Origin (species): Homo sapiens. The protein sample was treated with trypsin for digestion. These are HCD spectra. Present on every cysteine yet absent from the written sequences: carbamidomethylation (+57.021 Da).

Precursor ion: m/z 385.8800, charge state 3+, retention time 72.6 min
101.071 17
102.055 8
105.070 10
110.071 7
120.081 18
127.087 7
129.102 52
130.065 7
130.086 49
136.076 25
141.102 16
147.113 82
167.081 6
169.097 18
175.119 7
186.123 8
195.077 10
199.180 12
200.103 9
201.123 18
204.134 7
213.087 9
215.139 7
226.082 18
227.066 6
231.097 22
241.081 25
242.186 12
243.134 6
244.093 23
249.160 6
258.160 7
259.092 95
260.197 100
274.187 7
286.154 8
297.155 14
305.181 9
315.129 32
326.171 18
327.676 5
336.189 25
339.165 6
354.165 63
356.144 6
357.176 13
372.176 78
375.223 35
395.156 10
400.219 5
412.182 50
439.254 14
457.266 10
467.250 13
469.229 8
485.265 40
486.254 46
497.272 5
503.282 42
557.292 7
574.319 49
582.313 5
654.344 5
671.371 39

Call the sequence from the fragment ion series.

Precursor m/z = 385.8800, charge = 3+, neutral mass = 1154.618 Da.

From the C-terminus, the y series, with water plus one proton (19.018) as its origin:
y1 147.113: +128.095 = K
y2 260.197: +113.084 = L/I
y3 375.223: +115.026 = D
y4 503.282: +128.059 = Q
y5 574.319: +71.037 = A
y6 671.371: +97.052 = P
Subtract the last y ion from the whole peptide (MH+): 484.25 = a stretch of undetermined residues

b series (read from the N-terminus; start 1.007, a proton):
b2 259.092: +258.085 = maybe E + E
b3 372.176: +113.084 = L/I
b4 485.265: +113.089 = L/I
b5 582.313: +97.048 = P

What the steps support is [gap 258.085]LLPAQDLK; they leave the rest open. L = Leu or Ile.

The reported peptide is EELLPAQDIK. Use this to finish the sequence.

Gap 258.085 -> EE (258.085)
Peptide mass: 1154.618 Da (calculated).

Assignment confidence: 0.99
Interpreted peaks:
m/z 101.071: immonium Q
m/z 102.055: a1
m/z 129.102: y1-H2O
m/z 130.086: y1-NH3
m/z 141.102: internal PA-CO
m/z 147.113: y1
m/z 169.097: internal PA
m/z 200.103: internal AQ
m/z 215.139: internal EL-CO
m/z 231.097: a2
m/z 241.081: b2-H2O
m/z 242.186: y2-H2O
m/z 243.134: internal EL
m/z 244.093: internal QD
m/z 259.092: b2
m/z 260.197: y2
m/z 297.155: internal PAQ
m/z 315.129: internal AQD
m/z 327.676: y6-NH3 2+
m/z 336.189: y6 2+
m/z 354.165: b3-H2O
m/z 357.176: internal QDI
m/z 372.176: b3
m/z 375.223: y3
m/z 412.182: internal PAQD
m/z 457.266: a4
m/z 467.250: b4-H2O
m/z 485.265: b4
m/z 486.254: y4-NH3
m/z 503.282: y4
m/z 557.292: y5-NH3
m/z 574.319: y5
m/z 582.313: b5
m/z 654.344: y6-NH3
m/z 671.371: y6